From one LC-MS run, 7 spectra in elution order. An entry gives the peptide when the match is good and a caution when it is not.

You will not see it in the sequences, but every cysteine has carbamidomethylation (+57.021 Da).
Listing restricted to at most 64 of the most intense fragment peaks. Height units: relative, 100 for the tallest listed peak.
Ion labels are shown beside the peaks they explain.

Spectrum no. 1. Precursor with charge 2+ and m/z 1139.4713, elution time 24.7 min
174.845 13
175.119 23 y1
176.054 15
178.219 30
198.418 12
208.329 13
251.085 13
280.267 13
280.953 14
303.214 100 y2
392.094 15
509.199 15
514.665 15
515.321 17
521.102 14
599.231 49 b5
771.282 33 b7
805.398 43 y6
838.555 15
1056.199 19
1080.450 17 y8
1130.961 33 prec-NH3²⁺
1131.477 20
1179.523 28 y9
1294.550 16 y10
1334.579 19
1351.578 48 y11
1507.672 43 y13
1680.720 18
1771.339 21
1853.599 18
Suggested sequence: (-17.03)-QEDKDGDGVGDVCDNCIDKR
Probability correct: 90%
Modifications: cyclisation to pyroglutamate on the N-terminus
Precursor error: +0.3 ppm

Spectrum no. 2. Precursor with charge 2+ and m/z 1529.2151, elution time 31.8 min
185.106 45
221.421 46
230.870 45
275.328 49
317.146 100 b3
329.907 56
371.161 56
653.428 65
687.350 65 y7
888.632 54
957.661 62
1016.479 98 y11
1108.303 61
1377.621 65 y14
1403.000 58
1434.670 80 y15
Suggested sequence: TSQVLPM(+15.99)NASYNTVTGPTYGGNTGPGQNSK
Probability correct: 60%

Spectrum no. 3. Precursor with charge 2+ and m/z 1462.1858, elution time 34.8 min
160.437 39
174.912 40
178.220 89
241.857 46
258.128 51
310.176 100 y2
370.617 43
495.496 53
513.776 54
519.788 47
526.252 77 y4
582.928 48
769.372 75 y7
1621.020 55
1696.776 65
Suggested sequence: AAIGETIDNETLGGATTHCEISGVTDYK
Probability correct: 60%

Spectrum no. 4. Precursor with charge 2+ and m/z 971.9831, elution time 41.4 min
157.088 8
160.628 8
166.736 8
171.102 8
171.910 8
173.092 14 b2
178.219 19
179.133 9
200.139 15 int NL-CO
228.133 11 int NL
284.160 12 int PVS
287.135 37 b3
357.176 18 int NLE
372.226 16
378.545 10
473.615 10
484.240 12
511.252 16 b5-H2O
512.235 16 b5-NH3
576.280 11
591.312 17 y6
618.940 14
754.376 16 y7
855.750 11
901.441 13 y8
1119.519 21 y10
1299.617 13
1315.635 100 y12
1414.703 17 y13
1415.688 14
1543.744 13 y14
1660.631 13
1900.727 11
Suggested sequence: TANLEVPVSMFYSSNGVK
Probability correct: 99%
Modifications: none
Precursor error: +0.5 ppm

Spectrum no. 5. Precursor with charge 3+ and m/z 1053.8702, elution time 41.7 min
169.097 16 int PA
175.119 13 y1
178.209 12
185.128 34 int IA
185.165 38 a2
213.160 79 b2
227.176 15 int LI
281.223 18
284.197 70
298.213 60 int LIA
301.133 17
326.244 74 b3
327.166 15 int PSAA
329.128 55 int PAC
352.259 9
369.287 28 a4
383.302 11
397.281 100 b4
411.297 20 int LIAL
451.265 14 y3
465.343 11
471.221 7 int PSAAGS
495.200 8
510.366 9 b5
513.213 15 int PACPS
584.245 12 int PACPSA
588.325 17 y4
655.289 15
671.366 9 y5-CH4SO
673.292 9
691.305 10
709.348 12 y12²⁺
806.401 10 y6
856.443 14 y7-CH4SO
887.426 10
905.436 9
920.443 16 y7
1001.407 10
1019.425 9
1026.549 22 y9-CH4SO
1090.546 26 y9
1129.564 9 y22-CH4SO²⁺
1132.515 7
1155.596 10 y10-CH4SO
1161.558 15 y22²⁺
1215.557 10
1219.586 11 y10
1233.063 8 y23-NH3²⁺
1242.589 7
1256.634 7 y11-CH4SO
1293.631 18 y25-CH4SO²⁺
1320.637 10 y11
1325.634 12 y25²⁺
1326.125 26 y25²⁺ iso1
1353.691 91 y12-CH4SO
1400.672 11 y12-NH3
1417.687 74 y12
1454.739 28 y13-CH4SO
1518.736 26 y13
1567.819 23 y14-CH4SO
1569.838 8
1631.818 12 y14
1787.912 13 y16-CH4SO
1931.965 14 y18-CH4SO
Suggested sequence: VLIALPACPSAAGSGYLTPTEGINAM(+15.99)HYLR
Probability correct: 99%
Modifications: oxidation on M26
Precursor error: -0.2 ppm

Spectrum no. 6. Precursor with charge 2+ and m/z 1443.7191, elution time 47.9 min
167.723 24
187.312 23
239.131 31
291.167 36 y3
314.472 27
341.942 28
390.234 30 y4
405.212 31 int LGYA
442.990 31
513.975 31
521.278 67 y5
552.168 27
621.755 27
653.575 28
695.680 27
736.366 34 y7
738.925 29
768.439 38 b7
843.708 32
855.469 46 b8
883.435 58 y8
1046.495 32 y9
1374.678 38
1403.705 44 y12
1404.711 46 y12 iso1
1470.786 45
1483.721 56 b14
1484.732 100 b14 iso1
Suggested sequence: IILGYAHSWENAGAPFLYFSQMVGSK
Probability correct: 90%
Modifications: none
Precursor error: +0.9 ppm

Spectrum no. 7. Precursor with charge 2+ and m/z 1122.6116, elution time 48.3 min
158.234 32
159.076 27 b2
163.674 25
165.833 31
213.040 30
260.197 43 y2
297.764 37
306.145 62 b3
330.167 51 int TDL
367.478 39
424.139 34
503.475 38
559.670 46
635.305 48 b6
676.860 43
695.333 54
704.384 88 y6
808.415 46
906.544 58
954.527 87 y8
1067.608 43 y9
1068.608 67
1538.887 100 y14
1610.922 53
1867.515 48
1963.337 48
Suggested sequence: TGFTDLASTGLLIHISELDIK
Probability correct: 90%
Modifications: none
Precursor error: +1.7 ppm

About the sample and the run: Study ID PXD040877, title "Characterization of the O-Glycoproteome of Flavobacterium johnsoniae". The sample originates from Flavobacterium johnsoniae UW101. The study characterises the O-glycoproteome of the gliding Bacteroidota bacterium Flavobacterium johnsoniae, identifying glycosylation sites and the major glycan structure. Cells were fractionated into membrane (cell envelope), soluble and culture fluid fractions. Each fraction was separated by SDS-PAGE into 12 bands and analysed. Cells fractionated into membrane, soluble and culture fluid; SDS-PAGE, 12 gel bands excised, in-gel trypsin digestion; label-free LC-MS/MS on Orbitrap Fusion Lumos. Conditions of this sample: strain: UW101; extract: SDS-PAGE gel bands, trypsin digest. The sample was digested using trypsin. Spectra from Orbitrap Fusion Lumos.